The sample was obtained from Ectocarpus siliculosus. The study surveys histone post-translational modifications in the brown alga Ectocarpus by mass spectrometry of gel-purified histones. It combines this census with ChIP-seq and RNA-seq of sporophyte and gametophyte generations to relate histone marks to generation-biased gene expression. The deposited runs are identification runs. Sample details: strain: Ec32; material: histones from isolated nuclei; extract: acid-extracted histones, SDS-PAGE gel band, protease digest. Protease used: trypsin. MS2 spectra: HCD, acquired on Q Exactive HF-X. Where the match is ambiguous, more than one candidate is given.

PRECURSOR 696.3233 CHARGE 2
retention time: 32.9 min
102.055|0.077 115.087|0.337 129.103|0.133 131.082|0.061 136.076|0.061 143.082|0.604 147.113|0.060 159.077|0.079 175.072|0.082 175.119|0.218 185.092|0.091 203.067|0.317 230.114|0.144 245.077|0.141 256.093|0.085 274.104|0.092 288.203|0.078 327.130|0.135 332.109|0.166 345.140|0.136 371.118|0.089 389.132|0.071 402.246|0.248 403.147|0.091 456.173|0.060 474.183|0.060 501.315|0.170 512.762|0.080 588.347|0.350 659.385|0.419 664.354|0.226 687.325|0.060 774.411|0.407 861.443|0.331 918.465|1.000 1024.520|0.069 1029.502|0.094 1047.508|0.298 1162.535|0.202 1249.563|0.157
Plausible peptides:
1. AASDEGSDASVNLR: 0.99
Precursor mass error: -0.3 ppm | Cleavages seen: 12 of 13
Annotation: {"175.119": "y1", "288.203": "y2", "402.246": "y3", "501.315": "y4", "588.347": "y5", "659.385": "y6", "774.411": "y7", "861.443": "y8", "918.465": "y9", "1047.508": "y10", "1162.535": "y11", "1249.563": "y12", "143.082": "b2", "230.114": "b3", "345.140": "b4", "474.183": "b5", "1029.502": "y10-H2O", "327.130": "b4-H2O", "456.173": "b5-H2O", "115.087": "a2", "687.325": "p-H2O 2+", "131.082": "internal-AS-CO", "159.077": "internal-AS", "175.072": "internal-SD-CO", "203.067": "internal-SD", "245.077": "internal-DE", "256.093": "internal-ASD-H2O", "274.104": "internal-ASD", "332.109": "internal-SDE", "389.132": "internal-SDEG", "403.147": "internal-ASDE", "102.055": "Imm-E"}